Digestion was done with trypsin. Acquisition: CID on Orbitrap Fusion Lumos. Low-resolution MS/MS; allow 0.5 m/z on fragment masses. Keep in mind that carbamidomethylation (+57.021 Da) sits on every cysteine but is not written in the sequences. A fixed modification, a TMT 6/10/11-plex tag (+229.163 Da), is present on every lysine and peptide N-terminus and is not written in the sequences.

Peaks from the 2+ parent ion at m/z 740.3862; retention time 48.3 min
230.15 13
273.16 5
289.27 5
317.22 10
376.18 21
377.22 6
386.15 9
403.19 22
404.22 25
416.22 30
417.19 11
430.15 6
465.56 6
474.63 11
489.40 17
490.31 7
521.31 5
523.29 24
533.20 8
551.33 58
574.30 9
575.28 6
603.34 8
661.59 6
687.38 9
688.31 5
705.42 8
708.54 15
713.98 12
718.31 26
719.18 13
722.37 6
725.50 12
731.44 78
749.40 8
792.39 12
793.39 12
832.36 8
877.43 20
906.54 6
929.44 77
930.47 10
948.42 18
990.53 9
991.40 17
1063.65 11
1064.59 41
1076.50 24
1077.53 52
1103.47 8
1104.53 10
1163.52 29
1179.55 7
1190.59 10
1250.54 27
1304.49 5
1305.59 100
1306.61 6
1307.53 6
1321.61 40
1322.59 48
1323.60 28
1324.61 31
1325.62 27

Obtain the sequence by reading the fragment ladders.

For the precursor at m/z 740.3862 in charge state 2+, the neutral mass is 1478.758 Da.

y fragments, read from the C-terminus, starting with one water and one proton (19.018):
y? 403.19: +384.17 = unidentified residues
y? 603.34: +200.15 = perhaps A + E, or L/I + S, or T + V (order unknown)
y? 832.36: +229.02 = perhaps D + N, or Q + T (order unknown)
y? 929.44: +97.08 = P
y? 1076.50: +147.06 = F
y? 1163.52: +87.02 = S
Subtract the last y ion from the whole peptide (MH+): 316.25 = S with the terminal +229.16

b ladder, read from the N-terminal end, beginning with a proton (1.007):
b1 317.22: +316.21 = S with the terminal +229.16
b2 404.22: +87.00 = S
b3 551.33: +147.11 = F
b5 749.40: +198.07 = perhaps P + T, or V + V (order unknown)
b6 877.43: +128.03 = Q
b7 948.42: +70.99 = A
b8 1077.53: +129.11 = E
b9 1190.59: +113.06 = L/I
b10 1305.59: +115.00 = D
Remainder from the last b ion to MH+ minus water: 156.16 = R

Joining the ladders at b 749.40 and y 832.36: 100.99 = T

The matched sequence, SSFPTQAELDR, has a theoretical mass of 1478.757 Da. Note that the steps do not separate L from I.

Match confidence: 0.99
Peak annotations: 273.16 = y2-NH3; 289.27 = a1; 317.22 = b1; 376.18 = a2; 386.15 = b2-H2O or y3-NH3; 403.19 = y3; 404.22 = b2; 523.29 = a3; 533.20 = b3-H2O; 551.33 = b3; 603.34 = y5; 749.40 = b5; 832.36 = y7; 877.43 = b6; 929.44 = y8; 948.42 = b7; 1076.50 = y9; 1077.53 = b8; 1163.52 = y10; 1190.59 = b9; 1305.59 = b10; 1306.61 = b10 isotope